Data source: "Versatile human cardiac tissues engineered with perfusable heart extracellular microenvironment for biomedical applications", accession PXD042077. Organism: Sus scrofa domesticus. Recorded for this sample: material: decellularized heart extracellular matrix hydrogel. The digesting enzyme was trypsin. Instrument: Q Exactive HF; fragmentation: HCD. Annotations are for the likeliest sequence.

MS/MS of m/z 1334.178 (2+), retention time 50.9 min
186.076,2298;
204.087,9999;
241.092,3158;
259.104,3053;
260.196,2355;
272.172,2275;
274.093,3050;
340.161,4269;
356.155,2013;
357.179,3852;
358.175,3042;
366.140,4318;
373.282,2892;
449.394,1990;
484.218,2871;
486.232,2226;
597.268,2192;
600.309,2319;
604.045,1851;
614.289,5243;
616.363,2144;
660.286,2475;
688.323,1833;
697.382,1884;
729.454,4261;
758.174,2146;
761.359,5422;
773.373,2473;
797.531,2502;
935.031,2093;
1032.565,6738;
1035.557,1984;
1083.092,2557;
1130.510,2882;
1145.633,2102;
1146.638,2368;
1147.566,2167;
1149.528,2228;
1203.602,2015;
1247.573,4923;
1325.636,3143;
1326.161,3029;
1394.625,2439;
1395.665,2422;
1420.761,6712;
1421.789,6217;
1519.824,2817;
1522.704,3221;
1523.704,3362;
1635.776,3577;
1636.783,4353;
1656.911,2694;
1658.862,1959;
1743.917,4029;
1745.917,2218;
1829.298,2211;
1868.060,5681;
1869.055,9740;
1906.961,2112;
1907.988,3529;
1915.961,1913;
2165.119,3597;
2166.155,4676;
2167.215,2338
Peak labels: 260.196 is y2+, 373.282 is y3+, 616.363 is y5+, 729.454 is y6+, 1032.565 is y9+, 1145.633 is y10+, 1420.761 is y12+, 1519.824 is y13+, 1656.911 is y14+, 1743.917 is y15+, 1906.961 is y16+, 259.104 is b2+, 358.175 is b3+, 486.232 is b4+, 614.289 is b5+, 761.359 is b6+, 1247.573 is b10+, 1394.625 is b11+, 1522.704 is b12+, 1635.776 is b13+, 2165.119 is y18-NH3+, 241.092 is b2-H2O+, 340.161 is b3-H2O+, 597.268 is b5-NH3+, 1130.510 is b9-H2O+, 1325.636 is precursor-NH3++, 357.179 is internal DLQ, 1146.638 is y10+ M+1, 1523.704 is b12+ M+1, 1636.783 is b13+ M+1
Proposed peptides: {"(cam)-NSVQQFYSHVFQISTDLQDLIK": "favoured, 70%"}
Precursor neutral mass: 2666.341 Da